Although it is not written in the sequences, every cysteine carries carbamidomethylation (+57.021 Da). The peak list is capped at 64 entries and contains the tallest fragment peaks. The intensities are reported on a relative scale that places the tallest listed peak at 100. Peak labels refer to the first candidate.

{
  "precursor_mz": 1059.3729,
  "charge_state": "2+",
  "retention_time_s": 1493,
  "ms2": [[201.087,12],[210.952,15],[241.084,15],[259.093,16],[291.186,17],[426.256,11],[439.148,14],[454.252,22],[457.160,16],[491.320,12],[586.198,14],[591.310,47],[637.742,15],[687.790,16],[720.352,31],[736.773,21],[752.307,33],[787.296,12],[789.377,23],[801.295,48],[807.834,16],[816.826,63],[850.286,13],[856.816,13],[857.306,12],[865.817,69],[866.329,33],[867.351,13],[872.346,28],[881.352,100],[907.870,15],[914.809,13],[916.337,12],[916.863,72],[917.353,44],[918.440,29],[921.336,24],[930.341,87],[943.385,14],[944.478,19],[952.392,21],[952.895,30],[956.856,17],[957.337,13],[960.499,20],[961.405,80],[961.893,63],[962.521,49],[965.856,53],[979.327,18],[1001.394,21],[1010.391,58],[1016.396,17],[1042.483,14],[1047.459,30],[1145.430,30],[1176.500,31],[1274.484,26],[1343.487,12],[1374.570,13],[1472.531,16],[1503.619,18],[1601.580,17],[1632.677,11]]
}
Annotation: 291.186 is b2, 454.252 is b3, 591.310 is b4, 720.352 is b5, 1016.396 is b7, 1145.430 is b8, 1274.484 is b9, 637.742 is b9++, 850.286 is b12++, 914.809 is b13++, 979.327 is b14++, 789.377 is b6-H3PO4, 1047.459 is b8-H3PO4, 1176.500 is b9-H3PO4, 1343.487 is b10-H3PO4, 1472.531 is b11-H3PO4, 736.773 is b11-H3PO4++, 1601.580 is b12-H3PO4, 801.295 is b12-H3PO4++, 865.817 is b13-H3PO4++, 930.341 is b14-H3PO4++, 965.856 is b15-H3PO4++, 426.256 is a3, 1010.391 is precursor-H3PO4++, 201.087 is internal EA, 241.084 is internal EE-H2O, 259.093 is internal EE
Candidate: R(+6)QYHES(ph)EEES(ph)EEEEAA
Match probability: 0.99
Modifications: a heavy SILAC label on R1, phosphorylation on S6 and phosphorylation on S10 | Formula: C72[13C]6H116N22O43P2 | Theoretical neutral mass: 2116.7243 Da | Precursor mass error: +3.3 ppm | Bonds covered: 10 of 15 | Source protein: Probable RNA-binding protein EIF1AD (EIF1AD, Q8N9N8) | Residues: 150-165

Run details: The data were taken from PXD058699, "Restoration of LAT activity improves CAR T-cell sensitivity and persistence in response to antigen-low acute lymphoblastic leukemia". The sample comes from Homo sapiens. Sample conditions: strain: Jurkat (CD22BBz CAR clone) co-incubated with NALM6; material: cells; time: 15 min co-incubation; extract: phosphopeptides (TiO2 and Fe-NTA enrichment); fraction: high pH fraction 6. Protease used: trypsin. The spectra come from Q Exactive HF-X, and fragmentation was by HCD.